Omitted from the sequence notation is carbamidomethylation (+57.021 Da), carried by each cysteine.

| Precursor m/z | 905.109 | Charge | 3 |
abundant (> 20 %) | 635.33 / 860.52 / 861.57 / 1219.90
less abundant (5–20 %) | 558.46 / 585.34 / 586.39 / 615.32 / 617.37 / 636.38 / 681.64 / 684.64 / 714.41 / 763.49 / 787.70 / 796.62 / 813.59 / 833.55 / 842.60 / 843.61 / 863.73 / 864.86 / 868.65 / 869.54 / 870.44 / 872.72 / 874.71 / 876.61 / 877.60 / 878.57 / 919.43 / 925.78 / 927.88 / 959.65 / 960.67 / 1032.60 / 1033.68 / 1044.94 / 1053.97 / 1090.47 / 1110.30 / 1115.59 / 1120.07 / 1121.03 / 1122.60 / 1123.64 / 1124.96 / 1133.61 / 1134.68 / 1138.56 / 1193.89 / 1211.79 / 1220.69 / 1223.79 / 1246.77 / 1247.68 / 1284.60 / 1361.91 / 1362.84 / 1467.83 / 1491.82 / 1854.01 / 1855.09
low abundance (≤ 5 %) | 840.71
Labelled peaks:
ion	m/z
y5	635.33
y6 +K	763.49
y7 +P	860.52
y8 +V	959.65
y9 +Y	1122.60
y10 +T	1223.79
y12 +DE	1467.83
b7	919.43
b8 +L	1032.60
b9 +T	1133.61
b10 +L	1246.77
b11 +D	1361.91
b11^2	681.64
b13^2 +ET	796.62
b15 +YV	1854.01
b20^2	1219.90
y5-H2O	617.37
y7-H2O	842.60
b9-H2O	1115.59
b13-H2O^2	787.70
y5 13C	636.38
y7 13C	861.57
y8 13C	960.67
b8 13C	1033.68
y9 13C	1123.64
b9 13C	1134.68
b10 13C	1247.68
b11 13C	1362.84
b15 13C	1855.09
Candidate: RRPCFSDLTLDETYVPKPFDEK
Conf.: 0.90
Modified residues: only the fixed ones | Formula: C121H185N31O38S | Neutral mass: 2712.305 Da | Order not fixed by the main ion series: R1-D7, P18-D20, E21-K22

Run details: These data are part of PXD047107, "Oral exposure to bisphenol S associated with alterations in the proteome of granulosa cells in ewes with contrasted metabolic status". The sample originates from Ovis aries. Recorded for this sample: strain: Ile-de-France; material: granulosa cells from preovulatory follicles; fraction: gel band 1. The sample was digested using trypsin. Mass spectrometer: LTQ Orbitrap Velos. Low-resolution MS/MS; allow 0.5 m/z on fragment masses.